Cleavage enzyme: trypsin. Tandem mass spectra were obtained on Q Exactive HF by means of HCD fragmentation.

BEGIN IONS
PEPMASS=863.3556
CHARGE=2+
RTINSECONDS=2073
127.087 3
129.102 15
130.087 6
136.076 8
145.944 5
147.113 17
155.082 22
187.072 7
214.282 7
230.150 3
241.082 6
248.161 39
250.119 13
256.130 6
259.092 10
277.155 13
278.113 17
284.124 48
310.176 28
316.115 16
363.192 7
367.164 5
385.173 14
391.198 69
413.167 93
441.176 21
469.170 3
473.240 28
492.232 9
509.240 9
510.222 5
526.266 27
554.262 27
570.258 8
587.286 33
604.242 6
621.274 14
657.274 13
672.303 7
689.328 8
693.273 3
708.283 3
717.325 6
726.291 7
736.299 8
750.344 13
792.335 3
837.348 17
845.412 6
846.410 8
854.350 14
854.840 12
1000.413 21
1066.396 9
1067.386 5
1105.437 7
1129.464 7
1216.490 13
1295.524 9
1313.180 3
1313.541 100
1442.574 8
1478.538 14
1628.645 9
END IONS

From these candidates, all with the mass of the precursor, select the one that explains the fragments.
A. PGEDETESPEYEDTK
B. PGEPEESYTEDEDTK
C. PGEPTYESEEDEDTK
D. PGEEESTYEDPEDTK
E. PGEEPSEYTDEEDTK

PGEEPSEYTDEEDTK (E).

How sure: very strong, 99%
Annotated peaks: 127.087 -> a2 | 129.102 -> y1-H2O | 130.087 -> y1-NH3 | 136.076 -> imm. Y | 147.113 -> y1 | 155.082 -> b2 | 187.072 -> int. GE | 230.150 -> y2-H2O | 241.082 -> int. EE-H2O | 248.161 -> y2 | 256.130 -> a3 | 259.092 -> int. EE | 284.124 -> b3 | 316.115 -> int. GEE | 363.192 -> y3 | 385.173 -> a4 | 413.167 -> b4 | 492.232 -> y4 | 510.222 -> b5 | 604.242 -> y5-NH3 | 621.274 -> y5 | 657.274 -> y11++ | 693.273 -> int. PSEYTD | 708.283 -> b7-H2O | 726.291 -> b7 | 736.299 -> y6 | 837.348 -> y7 | 854.350 -> parent-H2O++ | 854.840 -> parent-NH3++ | 1000.413 -> y8 | 1105.437 -> b10 | 1129.464 -> y9 | 1216.490 -> y10 | 1295.524 -> y11-H2O | 1313.541 -> y11 | 1442.574 -> y12 | 1478.538 -> b13 | 1628.645 -> y14